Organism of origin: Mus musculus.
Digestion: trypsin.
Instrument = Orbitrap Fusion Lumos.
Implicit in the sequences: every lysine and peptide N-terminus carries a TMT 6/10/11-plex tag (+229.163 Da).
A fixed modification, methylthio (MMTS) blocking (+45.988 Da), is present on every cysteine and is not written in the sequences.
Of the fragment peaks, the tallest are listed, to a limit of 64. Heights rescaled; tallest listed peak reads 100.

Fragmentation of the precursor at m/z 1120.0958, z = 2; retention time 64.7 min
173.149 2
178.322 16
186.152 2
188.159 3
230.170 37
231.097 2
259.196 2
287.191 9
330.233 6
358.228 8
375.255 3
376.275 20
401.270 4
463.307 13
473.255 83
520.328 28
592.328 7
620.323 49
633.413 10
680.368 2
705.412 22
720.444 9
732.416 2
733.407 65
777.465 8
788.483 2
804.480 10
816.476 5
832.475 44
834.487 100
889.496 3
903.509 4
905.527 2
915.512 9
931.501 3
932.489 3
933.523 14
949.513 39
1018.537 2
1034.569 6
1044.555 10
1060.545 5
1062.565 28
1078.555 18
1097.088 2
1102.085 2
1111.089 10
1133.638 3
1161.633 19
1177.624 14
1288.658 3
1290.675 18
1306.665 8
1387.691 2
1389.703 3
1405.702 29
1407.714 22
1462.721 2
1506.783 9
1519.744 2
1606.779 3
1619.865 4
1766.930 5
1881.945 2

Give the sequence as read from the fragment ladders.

At charge 2+, a precursor m/z of 1120.0958 gives a neutral mass of 2238.177 Da.

y ladder, read from the C-terminal end, beginning with water plus a proton (19.018):
y1 376.275: +357.257 = K(+229.16)
y2 463.307: +87.032 = S
y3 520.328: +57.021 = G
y4 633.413: +113.085 = L/I
y5 720.444: +87.031 = S
y6 777.465: +57.021 = G
y7 834.487: +57.022 = G
y8 949.513: +115.026 = maybe D
y9 1078.555: +129.042 = E
y10 1177.624: +99.069 = V
y11 1306.665: +129.041 = E
y12 1407.714: +101.049 = T
y13 1506.783: +99.069 = V
y14 1619.865: +113.082 = L/I
y15 1766.930: +147.065 = F
y16 1881.945: +115.015 = D
Last y ion to whole peptide (MH+): 357.24 = tentatively Q, or A + G, after taking off the terminal +229.16, order unknown

Stepping through the b ions from the N-terminus, beginning from a proton (1.007):
b1 287.191: +286.184 = G with the terminal +229.16
b2 358.228: +71.037 = A
b3 473.255: +115.027 = D
b4 620.323: +147.068 = F
b5 733.407: +113.084 = L/I
b6 832.475: +99.068 = V
b7 933.523: +101.048 = T
b8 1062.565: +129.042 = E
b9 1161.633: +99.068 = V
b10 1290.675: +129.042 = E
b11 1405.702: +115.027 = maybe D
b12 1462.721: +57.019 = G
b13 1519.744: +57.023 = G
b14 1606.779: +87.035 = S

Result: GADFLVTEVE[115.027]GGSLGSK, incomplete where a mass is shown. Any L could be I.

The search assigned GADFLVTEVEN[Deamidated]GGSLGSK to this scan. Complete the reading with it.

Gap 115.027 -> N[Deamidated] (115.027)
The whole peptide comes to 2238.179 Da, against 2238.177 measured.

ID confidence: 99%
Fragment matches: 834.49 is y7, 473.26 is b3, 733.41 is b5, 620.32 is b4, 832.48 is b6, 949.51 is y8, 230.17 is tag ion, 1405.70 is b11, 1062.57 is b8, 520.33 is y3, 705.41 is a5, 1407.71 is y12, 376.28 is y1, 1161.63 is b9, 1078.56 is y9, 1290.68 is b10, 933.52 is b7, 1177.62 is y10, 463.31 is y2, 1111.09 is p-H2O++, 1044.56 is b8-H2O, 804.48 is a6, 633.41 is y4, 1506.78 is y13, 720.44 is y5, 287.19 is b1, 915.51 is b7-H2O, 1306.67 is y11, 777.47 is y6, 358.23 is b2, 592.33 is a4, 330.23 is a2, 1034.57 is a8, 1766.93 is y15, 816.48 is y7-H2O, 1060.55 is y9-H2O, 1619.87 is y14, 931.50 is y8-H2O, 1389.70 is y12-H2O, 1133.64 is a9, 1606.78 is b14, 932.49 is y8-NH3, 1288.66 is y11-H2O, 1881.95 is y16, 1387.69 is b11-H2O, 259.20 is a1, 905.53 is a7, 1462.72 is b12, 1519.74 is b13, 231.10 is internal TE